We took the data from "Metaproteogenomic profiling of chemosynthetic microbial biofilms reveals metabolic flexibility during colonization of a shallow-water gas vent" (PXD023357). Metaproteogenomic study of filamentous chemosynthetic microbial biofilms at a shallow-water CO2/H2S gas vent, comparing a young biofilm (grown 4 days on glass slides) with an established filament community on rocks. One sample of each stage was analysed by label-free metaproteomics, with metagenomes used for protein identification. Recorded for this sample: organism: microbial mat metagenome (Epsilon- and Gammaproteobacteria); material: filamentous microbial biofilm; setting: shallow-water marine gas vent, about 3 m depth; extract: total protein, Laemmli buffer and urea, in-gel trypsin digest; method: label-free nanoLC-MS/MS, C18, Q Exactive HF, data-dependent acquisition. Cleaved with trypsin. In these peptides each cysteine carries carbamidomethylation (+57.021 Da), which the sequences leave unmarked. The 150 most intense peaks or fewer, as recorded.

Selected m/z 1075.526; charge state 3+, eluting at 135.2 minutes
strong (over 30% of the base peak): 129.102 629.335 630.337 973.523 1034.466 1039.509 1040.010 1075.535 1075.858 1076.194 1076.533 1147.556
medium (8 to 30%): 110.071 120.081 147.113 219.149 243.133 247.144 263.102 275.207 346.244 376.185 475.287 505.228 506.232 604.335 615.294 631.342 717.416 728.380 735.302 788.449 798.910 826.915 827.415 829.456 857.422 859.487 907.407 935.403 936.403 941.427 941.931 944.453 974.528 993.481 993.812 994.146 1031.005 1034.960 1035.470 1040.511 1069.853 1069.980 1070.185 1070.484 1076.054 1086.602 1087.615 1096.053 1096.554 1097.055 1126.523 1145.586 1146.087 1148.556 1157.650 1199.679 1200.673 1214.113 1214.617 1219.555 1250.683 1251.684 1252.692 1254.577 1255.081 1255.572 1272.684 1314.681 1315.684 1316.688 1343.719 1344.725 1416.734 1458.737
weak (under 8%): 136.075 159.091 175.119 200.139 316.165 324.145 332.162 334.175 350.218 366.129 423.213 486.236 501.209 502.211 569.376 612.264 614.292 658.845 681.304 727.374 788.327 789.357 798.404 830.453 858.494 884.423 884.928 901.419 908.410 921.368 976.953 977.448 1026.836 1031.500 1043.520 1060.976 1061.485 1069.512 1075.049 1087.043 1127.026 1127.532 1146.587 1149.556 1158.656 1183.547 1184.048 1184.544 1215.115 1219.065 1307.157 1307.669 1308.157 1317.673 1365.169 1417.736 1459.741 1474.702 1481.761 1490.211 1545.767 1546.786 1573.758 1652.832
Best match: unidentified